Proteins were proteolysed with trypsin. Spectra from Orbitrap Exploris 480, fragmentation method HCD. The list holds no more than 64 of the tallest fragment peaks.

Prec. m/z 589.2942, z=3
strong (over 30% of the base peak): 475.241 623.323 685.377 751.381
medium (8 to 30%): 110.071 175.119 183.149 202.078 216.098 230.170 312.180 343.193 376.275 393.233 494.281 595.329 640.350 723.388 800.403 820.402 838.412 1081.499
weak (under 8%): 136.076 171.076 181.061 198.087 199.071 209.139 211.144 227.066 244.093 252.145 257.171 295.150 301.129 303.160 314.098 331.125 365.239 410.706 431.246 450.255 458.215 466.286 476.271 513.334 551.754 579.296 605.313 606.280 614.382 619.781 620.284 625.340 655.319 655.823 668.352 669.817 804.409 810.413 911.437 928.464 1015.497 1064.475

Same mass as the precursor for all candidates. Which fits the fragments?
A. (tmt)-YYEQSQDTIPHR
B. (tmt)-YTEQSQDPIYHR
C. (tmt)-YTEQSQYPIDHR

B fits best. b and y ions with a match: 3 for A, 14 for B and 10 for C.

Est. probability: 99%
Fragment annotation: 685.377 = y5 | 623.323 = b3 | 475.241 = y3 | 751.381 = b4 | 175.119 = y1 | 494.281 = b2 | 110.071 = imm H | 230.170 = whole tag | 183.149 = int(PI-CO) | 393.233 = b1 | 343.193 = y5++ | 800.403 = y6 | 1081.499 = b7 | 838.412 = b5 | 312.180 = y2 | 595.329 = a3 | 216.098 = int(QS) | 723.388 = a4 | 820.402 = b5-H2O | 476.271 = b2-H2O | 458.215 = y3-NH3 | 668.352 = y5-NH3 | 331.125 = int(SQD) | 295.150 = y2-NH3 | 198.087 = int(QS-H2O) | 136.076 = imm Y | 211.144 = int(PI) | 301.129 = int(YH) | 928.464 = y7 | 1015.497 = y8 | 244.093 = int(QD) | 365.239 = a1 | 1064.475 = b7-NH3 | 605.313 = b3-H2O | 911.437 = y7-NH3 | 466.286 = a2